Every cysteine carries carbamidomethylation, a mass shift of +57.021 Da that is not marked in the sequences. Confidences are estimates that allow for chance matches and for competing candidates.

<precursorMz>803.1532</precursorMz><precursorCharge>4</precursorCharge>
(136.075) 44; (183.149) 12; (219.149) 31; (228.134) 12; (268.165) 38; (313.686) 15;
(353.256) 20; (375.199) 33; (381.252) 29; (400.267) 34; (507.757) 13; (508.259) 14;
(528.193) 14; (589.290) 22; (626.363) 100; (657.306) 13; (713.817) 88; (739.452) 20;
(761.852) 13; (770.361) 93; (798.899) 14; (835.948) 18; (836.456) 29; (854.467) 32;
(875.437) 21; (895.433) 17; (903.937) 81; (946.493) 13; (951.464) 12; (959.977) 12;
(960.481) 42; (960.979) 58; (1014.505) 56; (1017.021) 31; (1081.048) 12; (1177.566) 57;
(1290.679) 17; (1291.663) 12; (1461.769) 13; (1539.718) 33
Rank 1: [Acetyl]-SCHTGLGRSAGWNIPIGLLYCDLPEPRK [probable]
Calculated mass: 3208.5910 Da
Error: -2.3 ppm
Bond coverage: 12 of 27
Protein: Serotransferrin (TF, P02787)
Location: 136-163
Observed mass: 3208.584 Da
Residues the ladder does not order: S1-T4, G5-N13, P15-I16, P24-E25, P26-K28
Matched peaks:
(136.075) 44 imm Y; (183.149) 12 unassigned; (219.149) 31 unassigned; (228.134) 12 internal NI; (268.165) 38 internal PIG; (313.686) 15 y5^2+;
(353.256) 20 unassigned; (375.199) 33 unassigned; (381.252) 29 internal IPIG; (400.267) 34 y3; (507.757) 13 y8^2+; (508.259) 14 y8^2+ 13C;
(528.193) 14 b4; (589.290) 22 y9^2+; (626.363) 100 y5; (657.306) 13 unassigned; (713.817) 88 b13^2+; (739.452) 20 y6;
(761.852) 13 b14-NH3^2+; (770.361) 93 b14^2+; (798.899) 14 parent-NH3^4+; (835.948) 18 y14^2+; (836.456) 29 y7-H2O; (854.467) 32 y7;
(875.437) 21 b16^2+; (895.433) 17 b17-NH3^2+; (903.937) 81 b17^2+; (946.493) 13 unassigned; (951.464) 12 b18-H2O^2+; (959.977) 12 unassigned;
(960.481) 42 b18^2+; (960.979) 58 b18^2+ 13C; (1014.505) 56 y8; (1017.021) 31 b19^2+; (1081.048) 12 unassigned; (1177.566) 57 y9;
(1290.679) 17 unassigned; (1291.663) 12 unassigned; (1461.769) 13 unassigned; (1539.718) 33 b14

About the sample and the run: The sample derives from Homo sapiens. Enzyme used for proteolysis: trypsin. Dissociation method: HCD.